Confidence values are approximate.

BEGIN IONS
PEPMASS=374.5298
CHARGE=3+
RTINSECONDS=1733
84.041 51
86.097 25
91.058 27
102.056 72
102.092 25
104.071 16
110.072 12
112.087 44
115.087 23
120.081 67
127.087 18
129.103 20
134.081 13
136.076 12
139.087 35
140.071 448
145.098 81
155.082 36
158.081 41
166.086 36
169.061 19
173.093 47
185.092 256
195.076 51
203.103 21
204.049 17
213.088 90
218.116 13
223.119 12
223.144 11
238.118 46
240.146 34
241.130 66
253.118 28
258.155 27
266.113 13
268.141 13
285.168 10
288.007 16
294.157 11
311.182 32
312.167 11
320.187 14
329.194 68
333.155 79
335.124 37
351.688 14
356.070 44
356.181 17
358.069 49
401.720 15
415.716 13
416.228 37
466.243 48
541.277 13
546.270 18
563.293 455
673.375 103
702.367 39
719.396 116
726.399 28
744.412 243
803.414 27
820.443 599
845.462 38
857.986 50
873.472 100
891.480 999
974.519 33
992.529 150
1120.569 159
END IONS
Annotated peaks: y(1) +F (166.086); y(2) +S (253.118); y(4) +GR (466.243); y(5) +P (563.293); y(6) +R (719.396); y(7) +T (820.443); y(8) +A (891.480); y(9) +T (992.529); y(5)-NH3 (546.270); y(6)-NH3 (702.367); y(6)-NH3 2+ (351.688); y(7)-NH3 (803.414); y(7)-H2O 2+ (401.720); y(8)-H2O (873.472); y(9)-H2O (974.519); b(2)-H2O (213.088); b(5)-H2O (541.277); a(1) (102.056); a(2) (203.103); internal PG-CO (127.087); internal TA-CO (145.098); internal PG (155.082); internal TA (173.093); internal TR-H2O (240.146); internal TR (258.155); internal RPG (311.182); internal ATR (329.194); imm(R-NH3) (112.087); imm(F) (120.081)
Top hit: ETATRPGRSF - near certain
PTMs: none | Elemental formula: C47H76N16O16 | Theoretical neutral mass: 1120.5625 Da | Intensity explained: 60% | Backbone bonds with an ion: 8 of 9 | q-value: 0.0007

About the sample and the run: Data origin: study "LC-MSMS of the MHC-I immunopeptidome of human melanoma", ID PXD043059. Organism(s): Homo sapiens. The sample: extract: MHC class I immunoprecipitated peptides. No protease digestion was performed before the peptides were measured. Recorded on orbitrap.